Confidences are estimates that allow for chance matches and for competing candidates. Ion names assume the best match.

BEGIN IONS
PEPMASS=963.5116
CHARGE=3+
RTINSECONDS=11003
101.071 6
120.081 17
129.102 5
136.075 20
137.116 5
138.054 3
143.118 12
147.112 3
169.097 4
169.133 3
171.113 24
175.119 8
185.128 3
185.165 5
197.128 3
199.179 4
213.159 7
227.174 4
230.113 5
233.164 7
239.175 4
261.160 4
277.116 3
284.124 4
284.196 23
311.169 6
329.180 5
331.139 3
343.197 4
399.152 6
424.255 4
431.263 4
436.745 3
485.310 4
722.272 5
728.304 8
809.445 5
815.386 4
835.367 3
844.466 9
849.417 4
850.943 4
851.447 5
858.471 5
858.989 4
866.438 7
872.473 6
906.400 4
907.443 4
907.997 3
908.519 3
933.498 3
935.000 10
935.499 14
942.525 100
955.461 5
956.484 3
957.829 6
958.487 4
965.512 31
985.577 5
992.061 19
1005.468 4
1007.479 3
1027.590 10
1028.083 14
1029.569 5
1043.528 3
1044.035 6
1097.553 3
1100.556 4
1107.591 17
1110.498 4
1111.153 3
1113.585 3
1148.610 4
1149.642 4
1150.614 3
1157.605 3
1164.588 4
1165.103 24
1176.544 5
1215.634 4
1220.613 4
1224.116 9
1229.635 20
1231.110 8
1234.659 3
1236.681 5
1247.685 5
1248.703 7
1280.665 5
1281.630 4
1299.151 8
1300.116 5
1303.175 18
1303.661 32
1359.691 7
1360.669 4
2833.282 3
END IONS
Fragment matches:
* 175.119 = y1
* 844.466 = y16++
* 942.525 = y18++
* 992.061 = y19++
* 1027.590 = y20++
* 1107.591 = y21++
* 1165.103 = y22++
* 1229.635 = y23++
* 1303.175 = y24++
* 1359.691 = y25++
* 171.113 = b2
* 284.196 = b3
* 431.263 = b4
* 835.367 = b7
* 906.400 = b8
* 1005.468 = b9
* 1215.634 = y12-H2O
* 1220.613 = y23-H2O++
* 1299.151 = b25-H2O++
* 143.118 = a2
* 957.829 = prec-NH3+++
* 169.133 = internal VP-CO
* 185.128 = internal IA
* 185.165 = internal VI-CO
* 197.128 = internal VP
* 199.179 = internal LI-CO
* 213.159 = internal VI
* 227.174 = internal LI
* 233.164 = internal IF-CO
* 261.160 = internal IF
* 277.116 = internal FE
* 101.071 = imm(Q)
* 120.081 = imm(F)
* 1028.083 = y20++ 13C
Potential peptides:
1. AVIFEDC[+57.0215]AVPVANRIGSEGQGFLIAVR - highly likely
Formula: C128H206N36O38S | Error: +4.0 ppm | Bond coverage: 10 of 26 | Organism: Homo sapiens | Precursor neutral mass: 2887.513 Da | Order not fixed by the main ion series: A1-V2, P10-V11, A12-V26

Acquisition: The analysed material came from Homo sapiens. FFPE tissue protein extraction, Super-SILAC heavy reference spike-in, FASP digestion, strong anion exchange (SAX) fractionation into six fractions, LC-MS/MS on Q Exactive. Recorded for this sample: material: prostate tissue (FFPE radical prostatectomy); extract: whole cell protein extract, SAX fractionated; method: Super-SILAC spike-in reference, Q Exactive. Proteolysis: trypsin. Method used for fragmentation: HCD.